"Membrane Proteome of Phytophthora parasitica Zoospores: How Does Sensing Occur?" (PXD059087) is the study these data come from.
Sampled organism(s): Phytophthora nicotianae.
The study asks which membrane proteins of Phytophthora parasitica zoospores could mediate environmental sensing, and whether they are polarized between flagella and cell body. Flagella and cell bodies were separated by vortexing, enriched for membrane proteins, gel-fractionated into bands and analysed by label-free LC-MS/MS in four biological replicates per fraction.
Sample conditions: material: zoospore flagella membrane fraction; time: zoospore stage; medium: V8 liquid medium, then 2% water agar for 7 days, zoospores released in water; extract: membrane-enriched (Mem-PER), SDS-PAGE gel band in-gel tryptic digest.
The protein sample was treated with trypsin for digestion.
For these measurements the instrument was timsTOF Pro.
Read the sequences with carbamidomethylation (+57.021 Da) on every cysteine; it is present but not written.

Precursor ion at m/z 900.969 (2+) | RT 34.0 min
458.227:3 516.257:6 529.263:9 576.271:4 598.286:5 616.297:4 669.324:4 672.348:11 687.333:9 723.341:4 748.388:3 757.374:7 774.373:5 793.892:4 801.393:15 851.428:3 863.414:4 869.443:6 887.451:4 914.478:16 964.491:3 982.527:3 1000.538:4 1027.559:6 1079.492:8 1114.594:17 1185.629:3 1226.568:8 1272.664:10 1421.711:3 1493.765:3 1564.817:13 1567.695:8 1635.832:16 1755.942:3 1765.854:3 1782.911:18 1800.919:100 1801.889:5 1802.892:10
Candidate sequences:
1. ITENASASLLEGVHAAAF [99%]
Molecular formula: C79H125N21O27; Share of listed intensity explained: 75%; Cleavages seen: 13 of 17; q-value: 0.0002; Observed mass: 1799.923 Da; Order not fixed by the main ion series: I1-T2, E3-N4, G12-V13, H14-A15
Annotated peaks: b4 = 458.23 | y5 = 516.26 | b5 = 529.26 | b6-H2O = 598.29 | b6 = 616.30 | b7-H2O = 669.32 | y7 = 672.35 | b7 = 687.33 | b8 = 774.37 | y16++ = 793.89 | y8 = 801.39 | b9-H2O = 869.44 | b9 = 887.45 | y9 = 914.48 | b10-H2O = 982.53 | b10 = 1000.54 | y10 = 1027.56 | y11 = 1114.59 | y12 = 1185.63 | y13 = 1272.66 | b15 = 1493.77 | b16 = 1564.82 | b17 = 1635.83 | prec = 1800.92